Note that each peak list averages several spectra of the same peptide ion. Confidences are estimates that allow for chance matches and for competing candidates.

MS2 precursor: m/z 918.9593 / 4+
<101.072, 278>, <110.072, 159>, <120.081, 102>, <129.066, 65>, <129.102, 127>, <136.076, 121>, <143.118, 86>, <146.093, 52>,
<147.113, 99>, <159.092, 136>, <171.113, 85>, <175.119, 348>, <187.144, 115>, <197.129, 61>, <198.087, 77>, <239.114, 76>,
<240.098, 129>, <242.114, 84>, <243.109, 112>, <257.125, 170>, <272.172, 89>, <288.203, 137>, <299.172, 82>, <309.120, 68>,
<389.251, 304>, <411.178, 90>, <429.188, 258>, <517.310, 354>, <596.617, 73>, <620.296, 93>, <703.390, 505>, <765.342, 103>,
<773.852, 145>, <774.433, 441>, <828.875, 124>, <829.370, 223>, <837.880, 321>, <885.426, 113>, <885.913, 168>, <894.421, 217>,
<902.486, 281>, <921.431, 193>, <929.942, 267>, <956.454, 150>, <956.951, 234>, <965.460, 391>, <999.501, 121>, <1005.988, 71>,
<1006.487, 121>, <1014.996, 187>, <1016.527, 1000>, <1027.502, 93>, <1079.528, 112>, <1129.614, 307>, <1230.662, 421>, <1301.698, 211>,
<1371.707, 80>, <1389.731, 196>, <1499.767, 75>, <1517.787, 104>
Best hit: QYHPDKFASGSQAEQLAAVQQSATINQAWQTLR - 99%
Modifications: none
Elemental formula: C160H246N48O52
From protein: Co-chaperone protein HscB (hscB, P0A6L9)
Residues: 30-62
Residues whose order the peaks leave open: Q1-H3, P4-K6, F7-E14, Q20-S22
Ion assignments:
ion	m/z
y1	175.12
y2	288.20
y3	389.25
y4	517.31
y5	703.39
y6	774.43
y7	902.49
y8	1016.53
y9	1129.61
y10	1230.66
y11	1301.70
b3	429.19
b6+++	257.13
b14++	773.85
b15++	837.88
b16++	894.42
b16+++	596.62
b17++	929.94
b17+++	620.30
b18++	965.46
b19++	1015.00
y8-NH3	999.50
y12-NH3	1371.71
y13-NH3	1499.77
b3-H2O	411.18
b14-NH3++	765.34
b15-H2O++	828.88
b15-NH3++	829.37
b16-NH3++	885.91
b17-NH3++	921.43
b18-H2O++	956.45
b18-NH3++	956.95
b19-H2O++	1005.99
b19-NH3++	1006.49
a1	101.07
int AV-CO	143.12
int AV	171.11
int NQ	243.11
int AVQ	299.17
Imm-H	110.07
Imm-F	120.08
Imm-Y	136.08
Imm-W	159.09

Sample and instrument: organism=Escherichia coli. MS/MS fragmentation: HCD.